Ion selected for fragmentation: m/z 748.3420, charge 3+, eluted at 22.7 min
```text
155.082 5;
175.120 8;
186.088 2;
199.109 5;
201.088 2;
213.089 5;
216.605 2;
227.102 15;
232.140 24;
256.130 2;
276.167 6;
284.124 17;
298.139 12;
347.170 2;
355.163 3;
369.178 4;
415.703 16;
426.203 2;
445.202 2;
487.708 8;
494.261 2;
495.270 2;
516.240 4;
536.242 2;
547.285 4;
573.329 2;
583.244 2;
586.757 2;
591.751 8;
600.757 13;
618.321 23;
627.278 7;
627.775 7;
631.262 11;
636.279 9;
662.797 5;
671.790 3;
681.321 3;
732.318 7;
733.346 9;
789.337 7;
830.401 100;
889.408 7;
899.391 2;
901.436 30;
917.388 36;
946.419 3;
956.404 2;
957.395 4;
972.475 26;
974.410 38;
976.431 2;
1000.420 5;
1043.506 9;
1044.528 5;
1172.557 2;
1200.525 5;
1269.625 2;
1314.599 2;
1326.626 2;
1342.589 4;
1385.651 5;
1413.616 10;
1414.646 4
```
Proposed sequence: RGC(cam)AADTGQGPEAAAPDATVDGR 0.99
Modifications: carbamidomethylation on C3
Chemical formula: C88H143N31O36S
Monoisotopic mass: 2242.0033 Da
Precursor error: +0.4 ppm
Intensity explained: 91%
Bonds covered: 19 of 22
From protein: HTH cro/C1-type domain-containing protein (FRAAL1014, Q0RRY6)
Location: 208-230
Annotated peaks: 830.401 y(8) | 974.410 b(10) | 917.388 b(9) | 901.436 y(9) | 972.475 y(10) | 232.140 y(2) | 618.321 y(6) | 284.124 int GPE | 415.703 y(8)++ | 227.102 int PE | 600.757 b(12)++ | 298.139 int PEA | 631.262 b(6) | 1413.616 b(15) | 733.346 y(7) | 636.279 b(13)++ | 1043.506 y(11) | 487.708 b(10)++ | 175.120 y(1) | 591.751 b(12)-H2O++ | 627.775 b(13)-H2O++ isotope | 789.337 b(8) | 627.278 b(13)-H2O++ | 732.318 b(7) | 199.109 int PE-CO | 662.797 b(14)-H2O++ | 155.082 int GP | 213.089 int PD | 1200.525 b(12) | 957.395 b(10)-NH3 | 516.240 b(5) | 1342.589 b(14) | 547.285 y(5) | 369.178 int PEAA | 671.790 b(14)++ | 355.163 int GPEA | 946.419 a(10) | 1172.557 y(12) | 186.088 int GQ | 956.404 b(10)-H2O | 1269.625 y(13) | 201.088 int EA | 536.242 b(11)++ | 1326.626 y(14) | 445.202 b(4) | 347.170 y(3) | 899.391 b(19)++

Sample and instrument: Organism of origin: Frankia alni ACN14a. Recorded for this sample: strain: ACN14a. The proteins underwent trypsin digestion. Instrument used: Q Exactive.